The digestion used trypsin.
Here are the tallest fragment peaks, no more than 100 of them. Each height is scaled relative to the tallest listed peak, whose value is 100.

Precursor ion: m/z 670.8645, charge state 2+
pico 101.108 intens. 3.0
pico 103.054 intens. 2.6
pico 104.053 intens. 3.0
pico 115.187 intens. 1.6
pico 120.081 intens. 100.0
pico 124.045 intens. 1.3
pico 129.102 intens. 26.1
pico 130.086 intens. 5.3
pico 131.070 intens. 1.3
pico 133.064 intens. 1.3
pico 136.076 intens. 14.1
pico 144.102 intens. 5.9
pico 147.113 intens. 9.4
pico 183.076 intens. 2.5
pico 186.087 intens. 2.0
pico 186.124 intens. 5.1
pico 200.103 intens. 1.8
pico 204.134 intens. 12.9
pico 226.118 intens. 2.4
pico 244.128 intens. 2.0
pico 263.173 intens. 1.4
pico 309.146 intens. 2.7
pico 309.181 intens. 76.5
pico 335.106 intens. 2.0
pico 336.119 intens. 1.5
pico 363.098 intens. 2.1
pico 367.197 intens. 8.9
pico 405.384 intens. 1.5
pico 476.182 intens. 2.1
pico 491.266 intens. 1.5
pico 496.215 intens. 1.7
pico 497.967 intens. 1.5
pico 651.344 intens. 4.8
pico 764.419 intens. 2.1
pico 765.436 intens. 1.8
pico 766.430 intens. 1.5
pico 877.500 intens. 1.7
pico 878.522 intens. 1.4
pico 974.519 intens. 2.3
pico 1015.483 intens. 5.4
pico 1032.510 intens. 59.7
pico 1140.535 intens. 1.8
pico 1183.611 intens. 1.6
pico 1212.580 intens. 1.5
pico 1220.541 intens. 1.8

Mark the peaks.
mz,ion
147.113,y1+ +K
204.134,y2+ +G
367.197,y3+ +Y
651.344,y6+ +ANV
764.419,y7+ +I
877.500,y8+ +L
244.128,b2+ +KD
974.519,b9+
129.102,y1-H2O+
130.086,y1-NH3+
186.124,y2-H2O+
226.118,b2-H2O+
101.108,a1+
136.076,immonium Y

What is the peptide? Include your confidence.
{"KDGYLIANVYGK": "99%"}

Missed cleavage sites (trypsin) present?
Yes, 1: after K1.